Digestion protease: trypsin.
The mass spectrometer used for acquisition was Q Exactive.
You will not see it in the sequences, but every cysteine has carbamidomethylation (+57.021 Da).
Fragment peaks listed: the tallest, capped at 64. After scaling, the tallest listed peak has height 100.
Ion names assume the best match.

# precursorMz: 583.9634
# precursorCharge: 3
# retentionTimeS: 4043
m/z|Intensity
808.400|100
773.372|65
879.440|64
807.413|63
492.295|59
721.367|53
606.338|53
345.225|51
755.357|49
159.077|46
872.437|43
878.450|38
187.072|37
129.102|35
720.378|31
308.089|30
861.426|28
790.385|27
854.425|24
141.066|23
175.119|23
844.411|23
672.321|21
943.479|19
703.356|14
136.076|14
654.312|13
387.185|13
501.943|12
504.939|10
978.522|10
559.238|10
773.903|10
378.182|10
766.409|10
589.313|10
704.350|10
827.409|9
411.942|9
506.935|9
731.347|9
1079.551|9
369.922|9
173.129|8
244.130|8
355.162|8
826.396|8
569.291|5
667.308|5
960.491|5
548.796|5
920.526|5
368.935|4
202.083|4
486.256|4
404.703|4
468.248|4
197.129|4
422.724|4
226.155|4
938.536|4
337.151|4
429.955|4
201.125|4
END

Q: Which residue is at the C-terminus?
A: Arginine, R.

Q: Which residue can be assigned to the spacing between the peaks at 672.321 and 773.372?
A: With a residue mass of 101.048, threonine (T) matches the gap of 101.051.

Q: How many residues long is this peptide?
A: Peptide length = 16 residues.

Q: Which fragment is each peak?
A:
* 175.119 = y1
* 345.225 = y3
* 492.295 = y4
* 606.338 = y5
* 720.378 = y6
* 807.413 = y7
* 878.450 = y8
* 187.072 = b2
* 559.238 = b5
* 672.321 = b6
* 773.372 = b7
* 387.185 = b7^2
* 872.437 = b8
* 943.479 = b9
* 589.313 = y5-NH3
* 703.356 = y6-NH3
* 790.385 = y7-NH3
* 861.426 = y8-NH3
* 960.491 = y9-NH3
* 773.903 = y14-NH3^2
* 654.312 = b6-H2O
* 755.357 = b7-H2O
* 378.182 = b7-H2O^2
* 854.425 = b8-H2O
* 159.077 = a2
* 173.129 = TV-CO internal
* 201.125 = TV internal
* 202.083 = SN internal
* 244.130 = DK internal
* 486.256 = EDKL internal

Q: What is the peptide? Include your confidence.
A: GEEDKLTVASNNFGLR (0.99)